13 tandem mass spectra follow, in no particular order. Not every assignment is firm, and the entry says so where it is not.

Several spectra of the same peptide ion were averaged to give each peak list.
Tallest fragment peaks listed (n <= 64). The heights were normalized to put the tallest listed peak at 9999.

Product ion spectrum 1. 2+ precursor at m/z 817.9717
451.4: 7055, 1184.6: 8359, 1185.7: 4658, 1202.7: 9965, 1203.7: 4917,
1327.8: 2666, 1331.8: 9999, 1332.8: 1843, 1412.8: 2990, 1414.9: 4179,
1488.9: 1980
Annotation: 1202.7 y7, 1184.6 b7, 451.4 y1, 1203.7 y7 13C, 1185.7 b7 13C
Peptide call: [iTRAQ8plex]-QFYVNVEK[iTRAQ8plex]
Chance of being right: 0.90
Stretches of unproven order: F2-E7

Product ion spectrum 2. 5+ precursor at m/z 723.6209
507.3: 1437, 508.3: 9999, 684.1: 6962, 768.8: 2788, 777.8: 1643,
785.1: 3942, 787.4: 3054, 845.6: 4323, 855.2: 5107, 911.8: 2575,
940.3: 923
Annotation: 508.3 y2, 785.1 y13^2, 911.8 y16-18^2, 940.3 y17-18^2
Peptide call: [iTRAQ8plex]-AVEAIK[iTRAQ8plex]PGMVLGLGTGSTAAFAVDQIGK[iTRAQ8plex]
Chance of being right: 0.60
Could also be: something else [0.40]

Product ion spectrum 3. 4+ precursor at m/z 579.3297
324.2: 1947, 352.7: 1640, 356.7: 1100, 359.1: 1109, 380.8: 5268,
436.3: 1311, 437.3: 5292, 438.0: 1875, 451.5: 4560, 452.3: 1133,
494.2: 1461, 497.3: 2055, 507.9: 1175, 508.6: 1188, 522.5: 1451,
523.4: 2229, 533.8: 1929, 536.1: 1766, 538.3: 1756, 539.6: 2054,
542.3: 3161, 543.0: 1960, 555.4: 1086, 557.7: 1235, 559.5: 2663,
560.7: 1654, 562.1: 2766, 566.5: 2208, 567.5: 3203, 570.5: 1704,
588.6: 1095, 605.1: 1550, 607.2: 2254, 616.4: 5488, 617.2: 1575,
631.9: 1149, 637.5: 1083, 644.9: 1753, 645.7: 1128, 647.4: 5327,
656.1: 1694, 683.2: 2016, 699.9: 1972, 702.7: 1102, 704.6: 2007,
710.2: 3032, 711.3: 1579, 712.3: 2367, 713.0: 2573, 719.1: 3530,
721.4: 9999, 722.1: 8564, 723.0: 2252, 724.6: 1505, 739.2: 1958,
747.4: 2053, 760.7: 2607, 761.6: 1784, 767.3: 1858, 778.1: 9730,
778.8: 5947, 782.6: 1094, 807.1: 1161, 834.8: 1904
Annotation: 721.4 y10^2, 778.1 y11^2, 616.4 b9^2, 451.5 y1, 760.7 b5, 834.8 y12^2, 767.3 b12^2, 538.3 y2, 656.1 y9^2, 782.6 y4
Peptide call: [iTRAQ8plex]-SALAILMNLGMIDESK[iTRAQ8plex]
Chance of being right: 0.99
Stretches of unproven order: S1-A4, N8-L9, G10-I12, D13-E14

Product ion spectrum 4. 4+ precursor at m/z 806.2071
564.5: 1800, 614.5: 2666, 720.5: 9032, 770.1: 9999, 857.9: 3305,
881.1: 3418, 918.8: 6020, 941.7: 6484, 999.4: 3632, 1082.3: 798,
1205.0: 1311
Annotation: 770.1 b12^2, 720.5 b11^2, 941.7 y15^2 or b16^2, 999.4 b7, 614.5 y8^2, 564.5 y2, 1205.0 b21^2
Peptide call: [iTRAQ8plex]-VGLDPNVLVEVVSQGAINAPMYSLK[iTRAQ8plex]
Chance of being right: 0.60
Could also be: something else [0.40]

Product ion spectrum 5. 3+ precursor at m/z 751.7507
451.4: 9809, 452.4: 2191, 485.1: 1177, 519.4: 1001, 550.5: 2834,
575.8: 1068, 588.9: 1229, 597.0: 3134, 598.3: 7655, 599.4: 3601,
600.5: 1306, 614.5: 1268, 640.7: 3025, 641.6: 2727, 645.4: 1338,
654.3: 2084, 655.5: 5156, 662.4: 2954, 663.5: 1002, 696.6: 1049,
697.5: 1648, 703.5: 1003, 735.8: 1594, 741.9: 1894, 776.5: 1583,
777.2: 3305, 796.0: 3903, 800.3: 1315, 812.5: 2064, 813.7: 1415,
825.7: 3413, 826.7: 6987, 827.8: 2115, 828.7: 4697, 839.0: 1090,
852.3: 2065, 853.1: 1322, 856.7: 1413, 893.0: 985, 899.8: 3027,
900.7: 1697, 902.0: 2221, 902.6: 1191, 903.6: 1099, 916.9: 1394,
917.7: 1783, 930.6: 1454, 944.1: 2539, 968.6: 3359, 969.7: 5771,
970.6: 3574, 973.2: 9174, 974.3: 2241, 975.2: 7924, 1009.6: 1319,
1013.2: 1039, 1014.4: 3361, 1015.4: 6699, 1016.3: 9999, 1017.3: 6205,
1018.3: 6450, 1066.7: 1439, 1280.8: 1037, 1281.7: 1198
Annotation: 451.4 y1, 598.3 y2, 655.5 y3, 828.7 b13^2, 599.4 y2 13C, 597.0 b9-18^2, 662.4 b10^2, 902.0 b14^2, 452.4 y1 13C, 917.7 y14^2, 735.8 b11^2, 930.6 y5, 1066.7 b7, 800.3 b12^2, 703.5 b4, 893.0 b14-18^2
Peptide call: [iTRAQ8plex]-N[Deamidated]GILEAYSGIFQGFK[iTRAQ8plex]
Chance of being right: 0.90
Stretches of unproven order: G2-L4, E5-Y7, S8-I10

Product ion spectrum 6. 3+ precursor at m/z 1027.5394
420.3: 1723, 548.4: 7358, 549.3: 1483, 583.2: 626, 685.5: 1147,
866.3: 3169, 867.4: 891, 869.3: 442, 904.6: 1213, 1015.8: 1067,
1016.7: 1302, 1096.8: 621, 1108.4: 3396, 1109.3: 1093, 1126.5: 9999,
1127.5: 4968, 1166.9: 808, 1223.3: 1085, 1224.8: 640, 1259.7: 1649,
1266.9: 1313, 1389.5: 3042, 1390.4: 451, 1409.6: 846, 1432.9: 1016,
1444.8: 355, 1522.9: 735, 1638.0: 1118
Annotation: 1126.5 b7, 548.4 y2, 1127.5 b7 13C, 1108.4 y17^2, 866.3 b5, 420.3 b1, 1259.7 y8, 549.3 y2 13C, 1266.9 b20^2, 1016.7 y6, 685.5 y3, 1638.0 b12, 1223.3 y19^2, 867.4 b5 13C, 1409.6 b10, 1522.9 b11
Peptide call: [iTRAQ8plex]-DSEDDLFPSVLDALNEIAFHPK[iTRAQ8plex]
Chance of being right: 0.99
Stretches of unproven order: S2-E3, L6-F7, P8-V10, A13-L14, N15-E16, I17-F19, P21-K22

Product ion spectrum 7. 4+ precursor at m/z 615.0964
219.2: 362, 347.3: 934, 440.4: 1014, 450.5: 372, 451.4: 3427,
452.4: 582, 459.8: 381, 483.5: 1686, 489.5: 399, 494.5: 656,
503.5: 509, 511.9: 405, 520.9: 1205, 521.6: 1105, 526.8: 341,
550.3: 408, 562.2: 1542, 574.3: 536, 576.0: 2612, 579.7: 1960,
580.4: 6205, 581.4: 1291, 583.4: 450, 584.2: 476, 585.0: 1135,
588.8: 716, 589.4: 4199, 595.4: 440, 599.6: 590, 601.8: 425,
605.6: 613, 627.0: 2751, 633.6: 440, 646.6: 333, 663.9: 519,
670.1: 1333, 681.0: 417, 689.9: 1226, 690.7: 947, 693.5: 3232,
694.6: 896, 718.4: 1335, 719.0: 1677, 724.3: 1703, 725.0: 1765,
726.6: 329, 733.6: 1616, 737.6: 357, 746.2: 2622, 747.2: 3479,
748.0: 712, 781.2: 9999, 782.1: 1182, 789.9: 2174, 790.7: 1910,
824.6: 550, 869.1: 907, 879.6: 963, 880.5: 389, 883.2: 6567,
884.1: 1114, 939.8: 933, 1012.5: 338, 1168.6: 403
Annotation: 781.2 b11-18^2, 883.2 b12^2, 580.4 y2, 451.4 y1, 693.5 y3, 576.0 b7-18^2, 789.9 b11^2, 733.6 b10^2, 581.4 y2 13C, 689.9 b9^2, 585.0 b7^2, 440.4 y4^2, 879.6 y4, 347.3 y3^2, 939.8 b13^2, 694.6 y3 13C, 452.4 y1 13C, 503.5 b6^2, 633.6 b8^2, 681.0 b9-18^2, 1168.6 b7, 880.5 y4 13C, 459.8 b5^2
Peptide call: [iTRAQ8plex]-HSEFISYPISLWIEK[iTRAQ8plex]
Chance of being right: 0.99
Stretches of unproven order: H1-I5

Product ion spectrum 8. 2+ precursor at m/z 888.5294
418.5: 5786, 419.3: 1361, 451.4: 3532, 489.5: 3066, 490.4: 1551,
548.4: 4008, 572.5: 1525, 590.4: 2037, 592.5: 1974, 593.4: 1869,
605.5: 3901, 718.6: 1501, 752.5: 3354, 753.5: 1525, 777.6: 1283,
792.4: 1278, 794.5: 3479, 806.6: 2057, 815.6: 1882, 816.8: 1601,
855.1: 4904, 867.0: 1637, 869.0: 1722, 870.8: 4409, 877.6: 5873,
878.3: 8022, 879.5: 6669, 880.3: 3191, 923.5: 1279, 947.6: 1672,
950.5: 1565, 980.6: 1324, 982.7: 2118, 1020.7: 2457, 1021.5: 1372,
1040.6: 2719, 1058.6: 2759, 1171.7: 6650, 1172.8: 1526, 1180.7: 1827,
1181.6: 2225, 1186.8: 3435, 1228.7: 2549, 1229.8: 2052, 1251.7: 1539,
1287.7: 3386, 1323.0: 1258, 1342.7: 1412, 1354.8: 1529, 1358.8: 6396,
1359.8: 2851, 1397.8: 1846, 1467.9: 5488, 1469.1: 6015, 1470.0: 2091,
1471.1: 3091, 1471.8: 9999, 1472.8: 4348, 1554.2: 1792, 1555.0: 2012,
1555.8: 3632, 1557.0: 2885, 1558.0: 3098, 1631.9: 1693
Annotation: 1171.7 b8, 1358.8 y10, 877.6 b6-18, 418.5 b1, 548.4 y2, 605.5 y3, 451.4 y1, 794.5 b5, 1186.8 y8, 1287.7 y9, 489.5 b2, 1359.8 y10 13C, 1058.6 b7, 1040.6 b7-18, 1228.7 b9, 982.7 y6, 1229.8 b9 13C, 590.4 b3, 1172.8 b8 13C, 572.5 b3-18, 718.6 y4, 419.3 b1 13C
Peptide call: [iTRAQ8plex]-LATGFTYLGPK[iTRAQ8plex]
Chance of being right: 0.99
Stretches of unproven order: G4-F5, T6-Y7

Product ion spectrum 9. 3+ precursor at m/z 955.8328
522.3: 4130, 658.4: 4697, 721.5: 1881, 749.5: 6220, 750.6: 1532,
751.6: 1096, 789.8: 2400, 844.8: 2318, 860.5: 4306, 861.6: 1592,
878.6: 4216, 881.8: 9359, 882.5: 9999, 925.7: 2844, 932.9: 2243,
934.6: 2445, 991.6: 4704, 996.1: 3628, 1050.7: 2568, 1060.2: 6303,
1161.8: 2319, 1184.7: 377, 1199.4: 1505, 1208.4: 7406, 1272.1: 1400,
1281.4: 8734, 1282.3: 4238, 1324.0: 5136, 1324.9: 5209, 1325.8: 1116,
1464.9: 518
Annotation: 881.8 b13^2, 1208.4 b19^2, 749.5 y4, 658.4 b9^2, 522.3 y2, 934.6 b6, 844.8 b12-18^2 or b12-17^2, 721.5 b4, 750.6 y4 13C, 1199.4 b19-18^2
Peptide call: [iTRAQ8plex]-DATEVNHEDFNEGIIQVQAK[iTRAQ8plex]
Chance of being right: 0.90
Stretches of unproven order: D1-E4, V5-N6, H7-D9, F10-G13, I14-Q16, V17-Q18

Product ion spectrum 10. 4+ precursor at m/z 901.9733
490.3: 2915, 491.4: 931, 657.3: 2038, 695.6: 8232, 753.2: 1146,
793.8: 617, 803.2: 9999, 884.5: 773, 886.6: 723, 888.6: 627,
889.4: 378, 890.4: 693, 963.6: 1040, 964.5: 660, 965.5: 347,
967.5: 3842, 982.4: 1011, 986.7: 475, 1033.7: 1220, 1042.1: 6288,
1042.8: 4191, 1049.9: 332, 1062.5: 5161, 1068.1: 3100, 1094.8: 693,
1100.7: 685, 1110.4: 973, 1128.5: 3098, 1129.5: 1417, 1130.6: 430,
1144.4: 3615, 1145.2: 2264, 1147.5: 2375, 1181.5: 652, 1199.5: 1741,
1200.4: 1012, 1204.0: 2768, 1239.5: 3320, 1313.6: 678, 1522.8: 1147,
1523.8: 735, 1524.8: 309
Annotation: 803.2 b17^3, 695.6 b14^3, 1042.1 b14^2, 967.5 b21^3, 1144.4 b26^3, 1239.5 b18^2, 1128.5 y9, 490.3 y4, 1204.0 b17^2, 1147.5 b16^2, 1199.5 y10, 1129.5 y9 13C, 1522.8 y13, 753.2 y13-18^2, 963.6 y8-18, 1200.4 y10 13C, 1110.4 y9-18, 491.4 y4 13C, 1523.8 y13 13C, 1100.7 b25^3, 1181.5 y10-18
Peptide call: [iTRAQ8plex]-TDHQPIK[iTRAQ8plex]EGALGNIPIIAFC[Carbamidomethyl]DTDSPMR
Chance of being right: 0.90
Stretches of unproven order: T1-I14, P15-I16, F19-D21, T22-D23, S24-P25

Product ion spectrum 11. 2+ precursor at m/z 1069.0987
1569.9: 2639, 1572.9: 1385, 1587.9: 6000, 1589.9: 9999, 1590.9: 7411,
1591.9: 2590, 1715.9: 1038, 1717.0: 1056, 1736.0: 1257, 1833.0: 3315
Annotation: 1589.9 b11, 1590.9 b11 13C, 1569.9 y11-17, 1572.9 b11-17, 1717.0 y12-18 13C, 1715.9 y12-18
Peptide call: [iTRAQ8plex]-VFPN[Deamidated]GEVQYLHPK[iTRAQ8plex]
Chance of being right: 0.40
Could also be: [iTRAQ8plex]-VFPNGEVQ[Deamidated]YLHPK[iTRAQ8plex] [0.20]; something else [0.40]
The peaks do not settle the modification site.

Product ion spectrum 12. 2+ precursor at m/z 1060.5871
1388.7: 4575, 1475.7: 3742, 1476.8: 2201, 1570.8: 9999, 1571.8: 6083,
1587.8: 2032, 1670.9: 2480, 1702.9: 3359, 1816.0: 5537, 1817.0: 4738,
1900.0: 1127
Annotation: 1570.8 b11, 1571.8 b11 13C, 1388.7 y9, 1475.7 y10, 1702.9 y12, 1476.8 y10 13C
Peptide call: [iTRAQ8plex]-LVQSPNSFFMDVK[iTRAQ8plex]
Chance of being right: 0.90
Stretches of unproven order: V2-Q3, P5-D11, V12-K13

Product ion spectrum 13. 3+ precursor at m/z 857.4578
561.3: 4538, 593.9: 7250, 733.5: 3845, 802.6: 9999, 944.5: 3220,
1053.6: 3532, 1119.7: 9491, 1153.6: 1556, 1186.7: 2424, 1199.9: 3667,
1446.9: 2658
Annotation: 802.6 b5, 593.9 b9^2, 561.3 y4, 944.5 y9-17, 1446.9 b11, 1186.7 b9
Peptide call: [iTRAQ8plex]-SSLPIPTDAIFYAGTGNLLC[Carbamidomethyl]R
Chance of being right: 0.60
Could also be: something else [0.40]

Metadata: Species: Arabidopsis thaliana. Fragmented using CID. Fragment masses are of low resolution, good to about 0.5 m/z.